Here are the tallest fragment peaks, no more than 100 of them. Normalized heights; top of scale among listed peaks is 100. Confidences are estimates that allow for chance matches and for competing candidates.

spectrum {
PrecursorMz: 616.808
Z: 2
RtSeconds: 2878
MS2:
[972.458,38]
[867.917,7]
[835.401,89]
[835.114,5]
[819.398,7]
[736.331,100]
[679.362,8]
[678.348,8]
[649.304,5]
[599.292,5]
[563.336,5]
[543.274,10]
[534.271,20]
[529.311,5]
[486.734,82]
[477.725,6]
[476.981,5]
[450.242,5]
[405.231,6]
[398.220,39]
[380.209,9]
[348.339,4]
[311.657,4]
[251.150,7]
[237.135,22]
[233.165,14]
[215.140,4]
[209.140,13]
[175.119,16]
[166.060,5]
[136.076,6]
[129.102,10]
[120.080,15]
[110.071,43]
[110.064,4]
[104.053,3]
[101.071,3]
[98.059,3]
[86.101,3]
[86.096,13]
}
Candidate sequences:
#1 FLHVSDEVMR, probability 99%
Modifications: none
Calculated mass: 1231.6019 Da
Share of listed intensity explained: 84%
Protein's organism: Toxoplasma gondii
Precursor neutral mass: 1231.601 Da
Order not fixed by the main ion series: V8-M9
Peak annotations:
86.096,immonium L/I
104.053,immonium M
110.071,immonium H
120.080,immonium F
175.119,y1
209.140,int. HV-CO
233.165,a2
237.135,int. HV
251.150,int. LH
380.209,b3-H2O
398.220,b3
405.231,y3
477.725,y8-H2O++
486.734,y8++
534.271,y4
543.274,y9++
649.304,y5
736.331,y6
835.401,y7
972.458,y8

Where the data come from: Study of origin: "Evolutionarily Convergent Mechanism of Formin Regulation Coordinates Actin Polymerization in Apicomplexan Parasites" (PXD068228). Sample origin: Toxoplasma gondii ME49. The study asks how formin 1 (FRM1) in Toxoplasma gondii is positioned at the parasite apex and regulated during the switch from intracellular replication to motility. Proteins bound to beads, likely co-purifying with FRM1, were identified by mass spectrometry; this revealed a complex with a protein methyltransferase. Recorded for this sample: strain: ME49; extract: in-gel tryptic digest. Cleaved with trypsin. The peptides were measured on Orbitrap Eclipse.